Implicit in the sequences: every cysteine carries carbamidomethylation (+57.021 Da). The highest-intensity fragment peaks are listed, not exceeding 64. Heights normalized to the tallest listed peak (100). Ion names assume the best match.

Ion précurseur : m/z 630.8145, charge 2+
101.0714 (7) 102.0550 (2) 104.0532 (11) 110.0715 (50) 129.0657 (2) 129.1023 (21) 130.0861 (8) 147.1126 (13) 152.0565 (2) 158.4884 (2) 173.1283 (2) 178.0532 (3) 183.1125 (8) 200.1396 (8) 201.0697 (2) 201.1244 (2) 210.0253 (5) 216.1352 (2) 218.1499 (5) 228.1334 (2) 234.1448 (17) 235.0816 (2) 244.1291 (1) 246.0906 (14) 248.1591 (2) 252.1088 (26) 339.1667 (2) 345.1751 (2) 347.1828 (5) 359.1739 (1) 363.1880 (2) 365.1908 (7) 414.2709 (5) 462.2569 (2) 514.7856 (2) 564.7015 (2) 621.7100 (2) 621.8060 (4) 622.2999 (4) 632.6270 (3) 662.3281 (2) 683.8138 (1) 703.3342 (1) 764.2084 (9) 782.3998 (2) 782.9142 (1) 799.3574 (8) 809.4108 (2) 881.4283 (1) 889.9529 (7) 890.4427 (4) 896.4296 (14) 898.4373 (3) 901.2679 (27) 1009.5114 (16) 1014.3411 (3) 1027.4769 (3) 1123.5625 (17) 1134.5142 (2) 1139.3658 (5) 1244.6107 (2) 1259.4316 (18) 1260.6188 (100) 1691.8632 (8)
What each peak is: [(102.0550, "Imm-E"), (110.0715, "Imm-H"), (129.1023, "y1-H2O+"), (130.0861, "y1-NH3+"), (147.1126, "y1+"), (173.1283, "internal-IS-CO"), (183.1125, "internal-IS-H2O"), (200.1396, "internal-NI-CO"), (201.1244, "internal-IS"), (216.1352, "y2-H2O+"), (228.1334, "internal-NI"), (234.1448, "y2+"), (235.0816, "b2-NH3+"), (252.1088, "b2+"), (345.1751, "y3-H2O+"), (347.1828, "b3-H2O+"), (363.1880, "y3+"), (365.1908, "b3+"), (462.2569, "y4+"), (621.8060, "p-H2O++"), (622.2999, "p-NH3++"), (662.3281, "y6+"), (799.3574, "b7+"), (809.4108, "y7+"), (881.4283, "b8-NH3+"), (896.4296, "y8+"), (898.4373, "b8+"), (1009.5114, "y9+"), (1027.4769, "b9+"), (1123.5625, "y10+"), (1260.6188, "p+")]
Call: HNISFAEVESK (prob. 99%)
Calculated mass: 1259.6146 Da; Backbone bonds with an ion: 9 of 10

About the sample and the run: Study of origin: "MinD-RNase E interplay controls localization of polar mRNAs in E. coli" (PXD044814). Species of origin: Escherichia coli. Protease used: trypsin. These spectra were measured on Q Exactive Plus. Processing: isotope clusters collapsed and converted to charge 1; other peaks left as measured.